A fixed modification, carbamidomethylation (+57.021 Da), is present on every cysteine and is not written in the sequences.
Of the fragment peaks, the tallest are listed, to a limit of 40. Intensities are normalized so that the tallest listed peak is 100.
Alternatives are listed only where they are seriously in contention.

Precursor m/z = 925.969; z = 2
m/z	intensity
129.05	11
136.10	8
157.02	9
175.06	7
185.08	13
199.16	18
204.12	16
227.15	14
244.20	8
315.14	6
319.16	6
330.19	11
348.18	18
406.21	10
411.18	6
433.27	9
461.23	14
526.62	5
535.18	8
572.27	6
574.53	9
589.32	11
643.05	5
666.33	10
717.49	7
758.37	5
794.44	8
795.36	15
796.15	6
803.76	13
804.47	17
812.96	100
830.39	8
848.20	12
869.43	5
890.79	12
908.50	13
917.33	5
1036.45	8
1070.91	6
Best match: LLPSYLQQLEMESN(deam)GK
Confidence: good
Modifications: deamidation on N14
Calculated mass: 1849.9132 Da
Bonds covered: 11 of 15
Precursor neutral mass: 1849.923 Da
Order not fixed by the main ion series: P3-S4, Y5-Q7, G15-K16
Annotated peaks: [(812.96, "y14++"), (199.16, "a2"), (204.12, "y2"), (795.36, "y7"), (227.15, "b2"), (908.50, "y8"), (129.05, "y1-H2O"), (406.21, "y4"), (666.33, "y6"), (535.18, "y5"), (1036.45, "y9"), (136.10, "Y immonium"), (319.16, "y3"), (411.18, "b4"), (869.43, "y15++")]

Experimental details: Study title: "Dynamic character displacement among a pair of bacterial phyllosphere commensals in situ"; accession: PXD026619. Species listed for the study: Rhizobium sp. Leaf68 and Sphingomonas sp. Leaf257. Enzyme used for proteolysis: trypsin. Mass spectrometer: Orbitrap Fusion. Fragmentation method: HCD. The fragment scans are low resolution (about ±0.5 m/z).